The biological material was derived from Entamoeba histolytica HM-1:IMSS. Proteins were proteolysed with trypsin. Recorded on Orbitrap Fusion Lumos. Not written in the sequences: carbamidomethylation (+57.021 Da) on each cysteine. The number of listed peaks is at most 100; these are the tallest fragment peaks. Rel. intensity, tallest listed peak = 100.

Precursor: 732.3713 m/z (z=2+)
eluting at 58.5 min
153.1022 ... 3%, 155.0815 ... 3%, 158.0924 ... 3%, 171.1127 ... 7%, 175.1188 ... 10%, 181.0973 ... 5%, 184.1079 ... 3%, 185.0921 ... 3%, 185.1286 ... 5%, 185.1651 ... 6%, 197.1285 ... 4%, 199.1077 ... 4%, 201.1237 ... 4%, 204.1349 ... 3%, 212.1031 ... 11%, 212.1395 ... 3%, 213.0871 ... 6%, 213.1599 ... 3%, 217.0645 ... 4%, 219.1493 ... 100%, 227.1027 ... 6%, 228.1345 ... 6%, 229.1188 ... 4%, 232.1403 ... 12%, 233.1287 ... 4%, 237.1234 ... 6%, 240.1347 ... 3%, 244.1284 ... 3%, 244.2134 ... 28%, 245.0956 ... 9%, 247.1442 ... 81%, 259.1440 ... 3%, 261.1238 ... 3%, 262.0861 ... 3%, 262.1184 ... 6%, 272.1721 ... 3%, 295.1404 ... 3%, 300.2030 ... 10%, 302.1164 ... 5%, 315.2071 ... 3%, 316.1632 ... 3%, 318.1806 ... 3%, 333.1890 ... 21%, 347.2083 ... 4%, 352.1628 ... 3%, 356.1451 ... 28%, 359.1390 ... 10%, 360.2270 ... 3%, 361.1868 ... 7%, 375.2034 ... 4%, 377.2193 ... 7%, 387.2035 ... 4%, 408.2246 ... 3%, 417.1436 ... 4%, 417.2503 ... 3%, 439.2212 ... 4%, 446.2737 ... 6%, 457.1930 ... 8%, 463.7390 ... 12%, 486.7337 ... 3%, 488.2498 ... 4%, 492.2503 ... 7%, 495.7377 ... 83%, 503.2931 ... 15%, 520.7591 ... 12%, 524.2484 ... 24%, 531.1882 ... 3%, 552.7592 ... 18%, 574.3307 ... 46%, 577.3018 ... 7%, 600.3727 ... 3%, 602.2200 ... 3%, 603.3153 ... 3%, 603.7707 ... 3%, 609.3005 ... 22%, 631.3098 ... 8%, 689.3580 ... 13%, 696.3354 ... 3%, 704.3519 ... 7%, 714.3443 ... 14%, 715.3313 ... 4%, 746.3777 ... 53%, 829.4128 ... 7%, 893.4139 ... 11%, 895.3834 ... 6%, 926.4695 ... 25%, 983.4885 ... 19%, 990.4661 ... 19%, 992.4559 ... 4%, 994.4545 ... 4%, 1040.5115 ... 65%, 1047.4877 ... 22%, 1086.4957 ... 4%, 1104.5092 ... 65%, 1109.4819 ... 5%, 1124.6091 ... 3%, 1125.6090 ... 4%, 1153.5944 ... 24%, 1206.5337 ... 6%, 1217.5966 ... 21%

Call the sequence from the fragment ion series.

The precursor at m/z 732.3713, charge 2+, has a neutral mass of 1462.728 Da.

In the y series, reading runs from the C-terminus and begins at water plus a proton (19.018):
y1 175.1188: +156.1010 = R
y2 232.1403: +57.0215 = G
y3 333.1890: +101.0487 = T
y4 446.2737: +113.0847 = L/I
y5 503.2931: +57.0194 = G
y6 574.3307: +71.0376 = A
y7 689.3580: +115.0273 = D
y8 746.3777: +57.0197 = G
y9 893.4139: +147.0362 = M(+15.99)
y10 990.4661: +97.0522 = P
y11 1047.4877: +57.0216 = G
y12 1104.5092: +57.0215 = G
y13 1217.5966: +113.0874 = L/I
What is left from the last y ion to MH+: 246.14 = a gap (could be F + V, in either order)

b ions: N-terminus first, starting mass one proton (1.007):
b2 247.1442: +246.1369 = a gap (could be F + V, in either order)
b3 360.2270: +113.0828 = L/I
b4 417.2503: +57.0233 = G

That gives {246.1369}LGGPM[Oxidation]GDAGLTGR; these steps do not settle the rest. I and L are not distinguished.

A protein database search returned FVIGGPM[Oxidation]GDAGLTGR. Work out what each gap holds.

FV weighs 246.137, for the gap of 246.1369.
Its calculated mass is 1462.724 Da, and the precursor gives 1462.728.

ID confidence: 0.99
Matched peaks: 155.0815 is GP internal, 158.0924 is y1-NH3, 171.1127 is IG internal, 175.1188 is y1, 185.1651 is VI-CO internal, 212.1031 is GGP internal, 213.1599 is VI internal, 219.1493 is a2, 228.1345 is IGG internal, 232.1403 is y2, 245.0956 is PM[Oxidation] internal, 247.1442 is b2, 302.1164 is GPM[Oxidation] internal, 316.1632 is y3-NH3, 333.1890 is y3, 359.1390 is GGPM[Oxidation] internal, 360.2270 is b3, 417.1436 is PM[Oxidation]GD internal, 417.2503 is b4, 446.2737 is y4, 463.7390 is y10-CH4SO²⁺, 486.7337 is y10-H2O²⁺, 492.2503 is y11-CH4SO²⁺, 495.7377 is y10²⁺, 503.2931 is y5, 520.7591 is y12-CH4SO²⁺, 524.2484 is y11²⁺, 552.7592 is y12²⁺, 574.3307 is y6, 577.3018 is y13-CH4SO²⁺, 609.3005 is y13²⁺, 689.3580 is y7, 746.3777 is y8, 829.4128 is y9-CH4SO, 893.4139 is y9, 926.4695 is y10-CH4SO, 983.4885 is y11-CH4SO, 990.4661 is y10, 1040.5115 is y12-CH4SO, 1047.4877 is y11, 1086.4957 is y12-H2O, 1104.5092 is y12, 1153.5944 is y13-CH4SO, 1217.5966 is y13